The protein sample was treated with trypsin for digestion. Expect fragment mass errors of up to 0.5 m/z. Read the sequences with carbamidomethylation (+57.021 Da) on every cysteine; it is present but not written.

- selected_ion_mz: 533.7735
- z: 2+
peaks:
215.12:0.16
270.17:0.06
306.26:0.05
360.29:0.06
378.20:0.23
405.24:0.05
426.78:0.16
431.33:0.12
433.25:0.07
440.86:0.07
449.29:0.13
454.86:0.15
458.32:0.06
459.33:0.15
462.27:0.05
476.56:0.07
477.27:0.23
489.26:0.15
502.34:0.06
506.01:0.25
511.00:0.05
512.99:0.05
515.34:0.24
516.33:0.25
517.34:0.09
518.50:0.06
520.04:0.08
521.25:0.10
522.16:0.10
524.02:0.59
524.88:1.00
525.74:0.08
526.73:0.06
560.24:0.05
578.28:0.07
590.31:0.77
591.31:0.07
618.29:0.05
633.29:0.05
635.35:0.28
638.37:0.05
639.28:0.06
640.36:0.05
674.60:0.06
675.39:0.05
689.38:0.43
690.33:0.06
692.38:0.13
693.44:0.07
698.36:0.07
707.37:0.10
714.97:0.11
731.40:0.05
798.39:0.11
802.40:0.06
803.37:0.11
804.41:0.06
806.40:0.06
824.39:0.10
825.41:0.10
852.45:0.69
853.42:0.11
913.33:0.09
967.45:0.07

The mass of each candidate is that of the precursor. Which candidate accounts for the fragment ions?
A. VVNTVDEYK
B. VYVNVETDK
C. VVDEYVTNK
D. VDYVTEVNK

The answer is D.

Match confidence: 99%
Assignments:
524.88	parent-H2O 2+
590.31	y5
852.45	y7
689.38	y6
378.20	b3
477.27	b4
426.78	y7 2+
215.12	b2
459.33	b4-H2O
489.26	y4
449.29	a4
853.42	y7 iso1
707.37	b6
591.31	y5 iso1
578.28	b5
967.45	y8
806.40	b7
690.33	y6 iso1
560.24	b5-H2O